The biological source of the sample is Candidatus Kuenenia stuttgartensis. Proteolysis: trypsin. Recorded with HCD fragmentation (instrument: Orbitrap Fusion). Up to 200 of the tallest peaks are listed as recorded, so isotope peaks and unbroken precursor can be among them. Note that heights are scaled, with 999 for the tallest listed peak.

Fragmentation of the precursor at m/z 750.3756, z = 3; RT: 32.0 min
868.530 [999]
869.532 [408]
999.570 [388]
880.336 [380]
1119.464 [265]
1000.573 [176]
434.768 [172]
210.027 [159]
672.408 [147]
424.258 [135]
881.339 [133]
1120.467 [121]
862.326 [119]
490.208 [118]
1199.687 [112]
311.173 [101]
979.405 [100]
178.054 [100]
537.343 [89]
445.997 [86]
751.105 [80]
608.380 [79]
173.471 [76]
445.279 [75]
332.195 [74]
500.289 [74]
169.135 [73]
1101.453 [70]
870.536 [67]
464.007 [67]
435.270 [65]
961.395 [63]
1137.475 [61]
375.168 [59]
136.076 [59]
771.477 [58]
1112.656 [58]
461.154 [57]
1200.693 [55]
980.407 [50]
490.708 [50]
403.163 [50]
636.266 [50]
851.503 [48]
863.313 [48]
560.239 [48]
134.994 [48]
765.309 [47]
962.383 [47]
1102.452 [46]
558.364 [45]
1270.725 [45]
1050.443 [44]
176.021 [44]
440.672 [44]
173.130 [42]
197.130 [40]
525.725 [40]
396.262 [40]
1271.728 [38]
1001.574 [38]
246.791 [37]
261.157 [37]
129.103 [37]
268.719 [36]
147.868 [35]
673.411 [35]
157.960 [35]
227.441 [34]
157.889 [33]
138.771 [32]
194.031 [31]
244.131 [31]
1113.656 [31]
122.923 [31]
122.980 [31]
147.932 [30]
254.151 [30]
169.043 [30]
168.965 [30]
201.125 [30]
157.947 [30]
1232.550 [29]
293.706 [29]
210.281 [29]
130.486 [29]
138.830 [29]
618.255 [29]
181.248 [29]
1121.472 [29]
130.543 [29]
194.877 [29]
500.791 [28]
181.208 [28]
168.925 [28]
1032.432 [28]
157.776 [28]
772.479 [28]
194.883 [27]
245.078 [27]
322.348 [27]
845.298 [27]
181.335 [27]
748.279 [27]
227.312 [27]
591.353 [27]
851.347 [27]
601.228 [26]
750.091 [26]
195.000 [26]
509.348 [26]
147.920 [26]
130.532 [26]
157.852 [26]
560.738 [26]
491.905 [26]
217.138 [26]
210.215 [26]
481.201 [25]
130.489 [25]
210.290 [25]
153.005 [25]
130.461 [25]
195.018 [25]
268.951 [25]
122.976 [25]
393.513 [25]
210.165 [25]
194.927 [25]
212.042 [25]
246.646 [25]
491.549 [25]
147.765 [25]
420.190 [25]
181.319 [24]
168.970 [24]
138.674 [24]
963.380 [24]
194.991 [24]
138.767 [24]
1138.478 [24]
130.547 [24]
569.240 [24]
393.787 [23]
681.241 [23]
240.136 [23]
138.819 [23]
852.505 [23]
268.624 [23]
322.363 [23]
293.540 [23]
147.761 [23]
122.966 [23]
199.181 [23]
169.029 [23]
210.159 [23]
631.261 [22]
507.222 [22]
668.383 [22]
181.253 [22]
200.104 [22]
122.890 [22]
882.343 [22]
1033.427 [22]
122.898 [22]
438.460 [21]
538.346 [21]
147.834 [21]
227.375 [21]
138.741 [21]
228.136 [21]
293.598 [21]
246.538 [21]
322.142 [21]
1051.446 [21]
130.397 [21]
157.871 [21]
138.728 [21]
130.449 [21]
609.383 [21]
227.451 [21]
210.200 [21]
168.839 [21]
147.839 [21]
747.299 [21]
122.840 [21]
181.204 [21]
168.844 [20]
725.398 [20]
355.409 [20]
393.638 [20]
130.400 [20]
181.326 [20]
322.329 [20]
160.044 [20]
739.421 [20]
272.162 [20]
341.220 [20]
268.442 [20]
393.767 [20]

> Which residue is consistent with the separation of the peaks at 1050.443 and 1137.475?
It works out to 87.032, which fits serine (S) (residue mass 87.032).

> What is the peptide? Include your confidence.
1. QAGYSEEDVASIMPVNLLANK (confidence 99%)

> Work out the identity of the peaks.
261.157,y2
332.195,y3
445.279,y4
558.364,y5
672.408,y6
771.477,y7
868.530,y8
434.768,y8++
999.570,y9
500.289,y9++
1112.656,y10
1199.687,y11
1270.725,y12
200.104,b2
420.190,b4
507.222,b5
636.266,b6
765.309,b7
880.336,b8
979.405,b9
1050.443,b10
1137.475,b11
129.103,y1-H2O
244.131,y2-NH3
851.503,y8-NH3
403.163,b4-NH3
618.255,b6-H2O
747.299,b7-H2O
748.279,b7-NH3
862.326,b8-H2O
863.313,b8-NH3
961.395,b9-H2O
962.383,b9-NH3
1032.432,b10-H2O
1119.464,b11-H2O
1232.550,b12-H2O
169.135,int. PV-CO
173.130,int. SI-CO
197.130,int. PV
201.125,int. SI
228.136,int. NL
245.078,int. ED
254.151,int. ASI-H2O
272.162,int. ASI
311.173,int. PVN
341.220,int. NLL
424.258,int. PVNL
461.154,int. SEED
537.343,int. PVNLL
608.380,int. PVNLLA
136.076,Imm-Y
435.270,y8++ M+1
500.791,y9++ M+1
538.346,int. PVNLL M+1
609.383,int. PVNLLA M+1
673.411,y6 M+1
772.479,y7 M+1
852.505,y8-NH3 M+1
869.532,y8 M+1
870.536,y8 M+2
881.339,b8 M+1
882.343,b8 M+2
963.380,b9-NH3 M+1
980.407,b9 M+1
1000.573,y9 M+1
1001.574,y9 M+2
1033.427,b10-H2O M+1
1051.446,b10 M+1
1113.656,y10 M+1
1120.467,b11-H2O M+1
1121.472,b11-H2O M+2
1138.478,b11 M+1
1200.693,y11 M+1
1271.728,y12 M+1

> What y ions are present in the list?
y2, y3, y4, y5, y6, y7, y8, y9, y10, y11 and y12.

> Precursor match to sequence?
The error is +0.2 ppm, given a calculated m/z of 750.3755.